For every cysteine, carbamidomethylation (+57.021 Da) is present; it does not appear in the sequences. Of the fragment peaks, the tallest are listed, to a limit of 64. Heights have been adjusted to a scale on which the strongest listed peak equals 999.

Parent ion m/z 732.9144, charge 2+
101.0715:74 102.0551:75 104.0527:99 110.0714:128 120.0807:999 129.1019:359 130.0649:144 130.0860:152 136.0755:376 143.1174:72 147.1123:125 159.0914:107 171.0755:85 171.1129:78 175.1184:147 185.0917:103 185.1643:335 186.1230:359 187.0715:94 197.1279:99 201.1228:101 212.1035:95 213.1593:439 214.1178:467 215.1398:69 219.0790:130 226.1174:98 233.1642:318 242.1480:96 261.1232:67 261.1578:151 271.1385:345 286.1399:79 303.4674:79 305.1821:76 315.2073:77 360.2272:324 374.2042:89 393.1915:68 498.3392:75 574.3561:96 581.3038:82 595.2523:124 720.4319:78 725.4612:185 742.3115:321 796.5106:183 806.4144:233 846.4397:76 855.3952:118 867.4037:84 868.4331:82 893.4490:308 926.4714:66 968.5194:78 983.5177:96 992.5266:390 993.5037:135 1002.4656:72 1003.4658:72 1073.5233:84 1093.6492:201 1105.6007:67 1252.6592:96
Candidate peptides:
- LVFIVSPQWFTK - 99%
PTMs: none | Molecular formula: C74H109N15O16 | Monoisotopic mass: 1463.8177 Da | Mass error: -2.3 ppm | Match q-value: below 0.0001 | Measured neutral mass: 1463.814 Da | Order not shown by the fragments: L1-V2, I4-V5, P7-Q8, W9-T11
Fragment ions:
147.1123 → y1+ +K
581.3038 → y4+ +WFT
806.4144 → y6+ +PQ
893.4490 → y7+ +S
1105.6007 → y9+ +IV
1252.6592 → y10+ +F
213.1593 → b2+ +LV
360.2272 → b3+ +F
129.1019 → y1-H2O+
130.0860 → y1-NH3+
185.1643 → a2+
101.0715 → Imm-Q
120.0807 → Imm-F
159.0914 → Imm-W

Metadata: Sample origin: Bacillus atrophaeus ATCC 9372. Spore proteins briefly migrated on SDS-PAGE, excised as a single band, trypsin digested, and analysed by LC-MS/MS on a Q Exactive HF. Recorded for this sample: strain: ATCC 9372; material: spores; extract: SDS-PAGE single band, trypsin digest. Digestion enzyme: trypsin. What were the spectra measured on? Q Exactive HF.